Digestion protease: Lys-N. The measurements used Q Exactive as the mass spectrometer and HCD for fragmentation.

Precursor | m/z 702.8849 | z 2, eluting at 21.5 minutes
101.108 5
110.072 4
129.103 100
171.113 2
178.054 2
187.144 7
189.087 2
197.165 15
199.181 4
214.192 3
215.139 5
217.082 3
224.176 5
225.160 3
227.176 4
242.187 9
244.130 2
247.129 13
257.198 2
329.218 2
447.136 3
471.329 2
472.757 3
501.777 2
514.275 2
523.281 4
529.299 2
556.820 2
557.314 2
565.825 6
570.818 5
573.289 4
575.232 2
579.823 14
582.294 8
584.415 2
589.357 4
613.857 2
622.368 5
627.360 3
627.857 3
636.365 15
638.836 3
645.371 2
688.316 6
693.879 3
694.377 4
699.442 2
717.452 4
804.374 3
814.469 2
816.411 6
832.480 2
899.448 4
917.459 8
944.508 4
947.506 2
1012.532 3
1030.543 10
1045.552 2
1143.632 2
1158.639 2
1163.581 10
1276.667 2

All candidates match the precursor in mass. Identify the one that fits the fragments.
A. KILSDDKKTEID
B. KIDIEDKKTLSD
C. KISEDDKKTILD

(C)

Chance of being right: 99%
Matched peaks:
a1: 101.108
int(TI-CO): 187.144
int(SE-CO): 189.087
int(IL-CO): 199.181
a2: 214.192
int(TI): 215.139
int(SE): 217.082
b2-H2O: 224.176
b2-NH3: 225.160
int(IL): 227.176
b2: 242.187
int(DK): 244.130
y2: 247.129
int(KK): 257.198
b3: 329.218
int(SEDD): 447.136
int(KKTI): 471.329
b8²⁺: 472.757
b9-H2O²⁺: 514.275
b9²⁺: 523.281
b10-H2O²⁺: 570.818
b5: 573.289
b10²⁺: 579.823
y10²⁺: 582.294
y5: 589.357
b11-H2O²⁺: 627.360
b11-NH3²⁺: 627.857
b11²⁺: 636.365
y11²⁺: 638.836
b6: 688.316
precursor-H2O²⁺: 693.879
precursor-NH3²⁺: 694.377
y6-H2O: 699.442
y6: 717.452
y7-H2O: 814.469
b7: 816.411
y7: 832.480
b8: 944.508
y8: 947.506
b9: 1045.552
b10: 1158.639
y10: 1163.581
y11: 1276.667